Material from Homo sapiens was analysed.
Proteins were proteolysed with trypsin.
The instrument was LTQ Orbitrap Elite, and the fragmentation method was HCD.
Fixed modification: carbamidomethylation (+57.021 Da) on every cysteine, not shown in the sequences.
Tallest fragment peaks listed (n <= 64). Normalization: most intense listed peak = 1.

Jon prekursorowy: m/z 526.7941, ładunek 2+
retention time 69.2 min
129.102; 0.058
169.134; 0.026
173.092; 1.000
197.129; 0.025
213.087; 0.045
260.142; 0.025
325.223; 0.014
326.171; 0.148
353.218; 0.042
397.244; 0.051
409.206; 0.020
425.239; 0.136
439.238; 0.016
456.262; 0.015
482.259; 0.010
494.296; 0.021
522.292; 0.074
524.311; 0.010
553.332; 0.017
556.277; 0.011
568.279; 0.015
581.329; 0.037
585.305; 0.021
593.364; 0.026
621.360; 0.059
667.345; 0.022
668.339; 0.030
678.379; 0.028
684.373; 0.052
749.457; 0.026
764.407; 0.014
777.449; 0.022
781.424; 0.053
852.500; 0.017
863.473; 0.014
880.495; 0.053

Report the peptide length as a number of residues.
It has 10 residues.

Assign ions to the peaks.
y2	173.092
b2	260.142
b4	456.262
b6	668.339
b7	781.424
b8	880.495
y5-H2O	482.259
y7-H2O	678.379
b4-NH3	439.238
b8-NH3	863.473
a8	852.500
int. PV-CO	169.134
int. PV	197.129
int. PD	213.087
int. KPV	325.223
int. PDL	326.171
int. PVPD	409.206
int. VPDL	425.239
int. PVPDL	522.292
int. PVPDLV	621.360

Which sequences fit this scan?
MKPVPDLVPG (99%)

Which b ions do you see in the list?
b2, b4, b6, b7 and b8.